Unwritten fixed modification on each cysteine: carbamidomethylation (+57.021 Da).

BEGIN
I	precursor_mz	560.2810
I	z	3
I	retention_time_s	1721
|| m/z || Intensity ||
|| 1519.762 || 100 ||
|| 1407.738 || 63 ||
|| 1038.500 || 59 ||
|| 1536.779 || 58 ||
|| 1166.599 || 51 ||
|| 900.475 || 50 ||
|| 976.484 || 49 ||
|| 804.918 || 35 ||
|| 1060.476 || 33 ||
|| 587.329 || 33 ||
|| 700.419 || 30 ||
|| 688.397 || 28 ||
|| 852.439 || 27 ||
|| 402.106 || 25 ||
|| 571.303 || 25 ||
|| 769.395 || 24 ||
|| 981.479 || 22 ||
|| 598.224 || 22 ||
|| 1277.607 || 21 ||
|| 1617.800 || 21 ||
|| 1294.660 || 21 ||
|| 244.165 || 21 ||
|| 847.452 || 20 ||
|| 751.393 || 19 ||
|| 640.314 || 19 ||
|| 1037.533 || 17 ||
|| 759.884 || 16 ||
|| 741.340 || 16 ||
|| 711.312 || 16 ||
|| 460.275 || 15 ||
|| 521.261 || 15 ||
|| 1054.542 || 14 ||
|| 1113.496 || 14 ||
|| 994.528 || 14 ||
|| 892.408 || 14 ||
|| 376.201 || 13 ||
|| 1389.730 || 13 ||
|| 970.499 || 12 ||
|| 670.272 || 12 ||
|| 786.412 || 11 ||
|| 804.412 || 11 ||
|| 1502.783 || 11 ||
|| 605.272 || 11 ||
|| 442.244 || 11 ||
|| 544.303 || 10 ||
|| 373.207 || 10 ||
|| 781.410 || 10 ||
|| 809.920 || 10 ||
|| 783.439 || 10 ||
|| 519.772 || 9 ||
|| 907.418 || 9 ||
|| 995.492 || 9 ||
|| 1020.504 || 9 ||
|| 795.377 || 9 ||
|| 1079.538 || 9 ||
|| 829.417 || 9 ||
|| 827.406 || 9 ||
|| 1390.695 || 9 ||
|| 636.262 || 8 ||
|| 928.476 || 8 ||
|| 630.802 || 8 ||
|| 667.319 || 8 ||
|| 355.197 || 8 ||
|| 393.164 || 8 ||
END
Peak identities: y4+ 460.28, y6+ +YQ 751.39, y6++ 376.20, y7+ +T 852.44, y8+ +E 981.48, y9+ +G 1038.50, y10+ +K 1166.60, y11+ +Q 1294.66, y12+ +L 1407.74, y13+ +E 1536.78, y14++ +A 804.41, b9+ 928.48, y5-NH3+ 571.30, y9-H2O+ 1020.50, y12-H2O+ 1389.73, y13-NH3+ 1519.76, y13-H2O++ 759.88, a9+ 900.48
Sequences that fit:
* AAELQKGETYQEALK (prob. 90%)
Mods: none; Elemental formula: C73H119N19O26; Precursor mass error: -21.5 ppm

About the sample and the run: The digestion used trypsin. MS instrument: timsTOF Pro.